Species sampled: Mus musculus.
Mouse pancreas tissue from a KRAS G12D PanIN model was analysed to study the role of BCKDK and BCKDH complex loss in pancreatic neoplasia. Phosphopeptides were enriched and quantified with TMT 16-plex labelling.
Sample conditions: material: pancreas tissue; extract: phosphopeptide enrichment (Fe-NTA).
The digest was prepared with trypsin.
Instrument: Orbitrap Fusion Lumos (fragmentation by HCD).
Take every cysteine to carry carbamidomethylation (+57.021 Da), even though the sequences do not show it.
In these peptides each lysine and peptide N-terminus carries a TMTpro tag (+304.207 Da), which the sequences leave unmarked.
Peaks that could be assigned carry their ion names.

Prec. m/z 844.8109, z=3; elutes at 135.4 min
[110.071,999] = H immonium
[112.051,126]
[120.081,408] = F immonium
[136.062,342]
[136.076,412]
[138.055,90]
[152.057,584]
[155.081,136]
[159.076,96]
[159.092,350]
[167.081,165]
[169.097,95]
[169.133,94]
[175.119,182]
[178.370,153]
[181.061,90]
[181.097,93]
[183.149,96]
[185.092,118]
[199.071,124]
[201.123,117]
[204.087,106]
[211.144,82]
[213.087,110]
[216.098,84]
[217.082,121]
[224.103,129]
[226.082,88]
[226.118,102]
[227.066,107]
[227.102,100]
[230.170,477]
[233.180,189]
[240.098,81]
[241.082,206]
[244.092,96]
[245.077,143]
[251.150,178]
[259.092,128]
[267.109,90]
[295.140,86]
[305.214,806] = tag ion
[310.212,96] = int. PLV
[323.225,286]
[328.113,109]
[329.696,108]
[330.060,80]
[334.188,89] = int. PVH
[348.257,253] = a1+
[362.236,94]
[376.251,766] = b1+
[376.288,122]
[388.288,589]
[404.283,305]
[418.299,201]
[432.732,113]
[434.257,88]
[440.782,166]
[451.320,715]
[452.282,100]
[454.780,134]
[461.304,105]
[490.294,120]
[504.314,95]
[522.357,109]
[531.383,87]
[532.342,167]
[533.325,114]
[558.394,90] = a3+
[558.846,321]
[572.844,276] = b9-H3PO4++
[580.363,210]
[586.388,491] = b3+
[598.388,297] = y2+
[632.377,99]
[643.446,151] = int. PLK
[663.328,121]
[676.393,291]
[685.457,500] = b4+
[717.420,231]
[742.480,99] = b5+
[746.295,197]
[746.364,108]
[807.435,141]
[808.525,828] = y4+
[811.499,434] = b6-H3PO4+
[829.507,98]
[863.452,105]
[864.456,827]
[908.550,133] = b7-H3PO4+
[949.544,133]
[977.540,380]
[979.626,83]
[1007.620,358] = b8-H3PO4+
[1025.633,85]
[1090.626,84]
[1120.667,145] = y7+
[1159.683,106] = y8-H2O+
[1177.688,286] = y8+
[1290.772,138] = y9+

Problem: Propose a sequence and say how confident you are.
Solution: {"APLVGS[+79.9663]PVHLGPSQPLKF": "99%"}

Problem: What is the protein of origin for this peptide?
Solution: Nestin (Nes, Q6P5H2), residues 1832 to 1849.

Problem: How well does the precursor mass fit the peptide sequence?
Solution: The theoretical value, m/z 844.8127, yields a relative error of -2.1 ppm.